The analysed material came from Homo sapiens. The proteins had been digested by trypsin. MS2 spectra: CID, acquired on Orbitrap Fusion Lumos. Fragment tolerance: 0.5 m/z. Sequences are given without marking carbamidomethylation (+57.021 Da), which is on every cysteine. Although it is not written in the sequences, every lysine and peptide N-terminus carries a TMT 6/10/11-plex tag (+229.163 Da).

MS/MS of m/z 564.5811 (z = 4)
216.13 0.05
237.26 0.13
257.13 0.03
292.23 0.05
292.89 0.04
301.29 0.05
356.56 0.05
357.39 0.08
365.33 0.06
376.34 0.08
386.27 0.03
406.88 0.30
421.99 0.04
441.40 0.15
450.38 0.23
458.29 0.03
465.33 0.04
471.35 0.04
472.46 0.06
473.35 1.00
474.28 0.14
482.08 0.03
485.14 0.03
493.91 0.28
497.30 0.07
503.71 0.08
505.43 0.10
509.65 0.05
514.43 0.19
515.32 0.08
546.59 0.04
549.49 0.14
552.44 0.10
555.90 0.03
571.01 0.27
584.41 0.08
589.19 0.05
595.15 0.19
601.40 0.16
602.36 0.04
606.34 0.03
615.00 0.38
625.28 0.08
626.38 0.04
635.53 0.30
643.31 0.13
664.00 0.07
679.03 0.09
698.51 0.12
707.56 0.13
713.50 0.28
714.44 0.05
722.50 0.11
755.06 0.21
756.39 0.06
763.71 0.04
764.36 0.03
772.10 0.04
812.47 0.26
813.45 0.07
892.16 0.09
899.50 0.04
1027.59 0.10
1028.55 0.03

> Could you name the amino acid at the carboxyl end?
The residue is lysine (K).

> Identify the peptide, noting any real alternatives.
* LQLEVSQLEGSLQQPK | 99%

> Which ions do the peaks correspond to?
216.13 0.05 none
237.26 0.13 y2 2+
257.13 0.03 none
292.23 0.05 none
292.89 0.04 none
301.29 0.05 y3 2+
356.56 0.05 none
357.39 0.08 b4 2+
365.33 0.06 y4 2+
376.34 0.08 y1
386.27 0.03 none
406.88 0.30 b5 2+
421.99 0.04 none
441.40 0.15 none
450.38 0.23 b6 2+
458.29 0.03 none
465.33 0.04 y6 2+
471.35 0.04 b2
472.46 0.06 none
473.35 1.00 y2
474.28 0.14 y2 isotope
482.08 0.03 none
485.14 0.03 none
493.91 0.28 y7 2+
497.30 0.07 none
503.71 0.08 none
505.43 0.10 none
509.65 0.05 none
514.43 0.19 b7 2+
515.32 0.08 none
546.59 0.04 none
549.49 0.14 y8-H2O 2+
552.44 0.10 none
555.90 0.03 none
571.01 0.27 b8 2+
584.41 0.08 none
589.19 0.05 none
595.15 0.19 none
601.40 0.16 y3
602.36 0.04 y3 isotope
606.34 0.03 none
615.00 0.38 y9 2+
625.28 0.08 none
626.38 0.04 none
635.53 0.30 b9 2+
643.31 0.13 none
664.00 0.07 b10 2+
679.03 0.09 y10 2+
698.51 0.12 b11-H2O 2+
707.56 0.13 b11 2+
713.50 0.28 b4 or y11-H2O 2+
714.44 0.05 none
722.50 0.11 y11 2+
755.06 0.21 b12-H2O 2+
756.39 0.06 none
763.71 0.04 none
764.36 0.03 none
772.10 0.04 y12 2+
812.47 0.26 b5
813.45 0.07 b5 isotope
892.16 0.09 b14 2+
899.50 0.04 b6
1027.59 0.10 b7
1028.55 0.03 b7 isotope

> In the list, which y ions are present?
y1, y2, y3, y4, y6, y7, y9, y10, y11 and y12.

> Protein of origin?
Nonsense-mediated mRNA decay factor SMG5 (SMG5, Q9UPR3), residues 833 to 848.

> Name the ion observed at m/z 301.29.
You are looking at y3 2+ at m/z 301.29, which corresponds to the last 3 residues (QPK), charge 2+.

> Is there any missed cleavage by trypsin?
No site was missed.